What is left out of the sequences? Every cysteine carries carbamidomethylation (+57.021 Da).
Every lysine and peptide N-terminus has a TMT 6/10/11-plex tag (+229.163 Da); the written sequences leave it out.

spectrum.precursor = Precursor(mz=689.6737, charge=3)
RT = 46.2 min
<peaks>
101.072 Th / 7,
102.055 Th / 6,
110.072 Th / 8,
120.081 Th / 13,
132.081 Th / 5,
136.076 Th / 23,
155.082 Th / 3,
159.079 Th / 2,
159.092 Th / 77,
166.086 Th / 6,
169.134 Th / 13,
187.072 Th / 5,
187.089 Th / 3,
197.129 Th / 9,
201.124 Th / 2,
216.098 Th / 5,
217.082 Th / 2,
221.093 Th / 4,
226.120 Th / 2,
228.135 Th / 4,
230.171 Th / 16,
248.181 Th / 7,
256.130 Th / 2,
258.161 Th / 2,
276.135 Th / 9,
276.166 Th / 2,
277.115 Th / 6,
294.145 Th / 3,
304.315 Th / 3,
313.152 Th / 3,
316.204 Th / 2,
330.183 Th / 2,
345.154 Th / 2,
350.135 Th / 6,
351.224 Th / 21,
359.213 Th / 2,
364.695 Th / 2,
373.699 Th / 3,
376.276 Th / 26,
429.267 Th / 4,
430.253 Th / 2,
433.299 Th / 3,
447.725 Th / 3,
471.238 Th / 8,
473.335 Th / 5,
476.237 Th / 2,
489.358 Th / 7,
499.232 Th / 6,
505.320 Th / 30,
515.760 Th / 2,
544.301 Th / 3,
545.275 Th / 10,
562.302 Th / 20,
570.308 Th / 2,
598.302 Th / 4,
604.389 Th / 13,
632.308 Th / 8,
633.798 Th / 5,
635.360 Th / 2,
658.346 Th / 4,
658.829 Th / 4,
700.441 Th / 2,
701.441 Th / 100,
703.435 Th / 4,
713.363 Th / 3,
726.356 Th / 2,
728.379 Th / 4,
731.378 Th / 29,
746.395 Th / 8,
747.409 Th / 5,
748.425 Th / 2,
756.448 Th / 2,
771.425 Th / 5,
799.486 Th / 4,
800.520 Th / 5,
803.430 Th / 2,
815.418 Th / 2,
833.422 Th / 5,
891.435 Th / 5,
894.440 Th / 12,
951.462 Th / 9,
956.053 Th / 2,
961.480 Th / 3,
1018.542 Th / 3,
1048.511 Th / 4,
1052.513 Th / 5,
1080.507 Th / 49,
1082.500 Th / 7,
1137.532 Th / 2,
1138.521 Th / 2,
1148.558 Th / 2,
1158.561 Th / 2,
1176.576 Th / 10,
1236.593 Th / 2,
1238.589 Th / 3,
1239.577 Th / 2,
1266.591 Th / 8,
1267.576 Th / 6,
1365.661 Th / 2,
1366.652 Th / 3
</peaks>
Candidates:
1. STGSPSSQSQPGTGWVQF 0.90
Formula: C87[13C]4H136N23[15N]O31
Calculated mass: 2065.9908 Da
Precursor error: +4.1 ppm
Intensity explained: 29%
Backbone bonds with an ion: 8 of 17
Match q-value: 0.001
Residues the ladder does not order: S1-S4, P5-S6, P11-V16
Assigned peaks: W immonium at 159.092 | b4 at 562.302 | whole tag at 230.171 | F immonium at 120.081 | b10 at 1176.576 | y2-H2O at 276.135 | b6 at 746.395 | internal-GWVQ at 471.238 | Q immonium at 101.072 | y1 at 166.086 | internal-PGTGW at 499.232 | y2-NH3 at 277.115 | y8 at 891.435 | internal-GTG at 216.098 | b7 at 833.422 | internal-PGTGWV at 598.302 | b6-H2O at 728.379 | b9 at 1048.511 | y2 at 294.145 | b8 at 961.480 | internal-SQP at 313.152 | internal-PGT at 256.130 | b7-H2O at 815.418 | b10-H2O at 1158.561 | internal-TGW at 345.154
Likely co-fragmented peptide: EADSVYGEWVPVEK, charge 3, m/z 689.37; its peaks: y1 at 376.276 | b2 at 430.253 | y2 at 505.320 | b3 at 545.275 | y3 at 604.389 | b4 at 632.308 | y4 at 701.441 | b5 at 731.378 | b6 at 894.440 | b7 at 951.462 | b8 at 1080.507 | b9 at 1266.591 | b10 at 1365.661

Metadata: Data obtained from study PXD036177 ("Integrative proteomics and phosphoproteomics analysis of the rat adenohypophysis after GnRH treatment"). Material from Rattus norvegicus was analysed. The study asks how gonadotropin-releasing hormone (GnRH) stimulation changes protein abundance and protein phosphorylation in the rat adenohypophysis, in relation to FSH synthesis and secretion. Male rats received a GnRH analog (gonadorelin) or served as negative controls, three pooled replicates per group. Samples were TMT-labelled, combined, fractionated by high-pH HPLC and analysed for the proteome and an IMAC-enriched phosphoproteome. Sample conditions: material: adenohypophysis; multiplexed conditions: negative control and GnRH (gonadorelin) treated. Protease used: trypsin. Instrument: Q Exactive HF; fragmentation: HCD.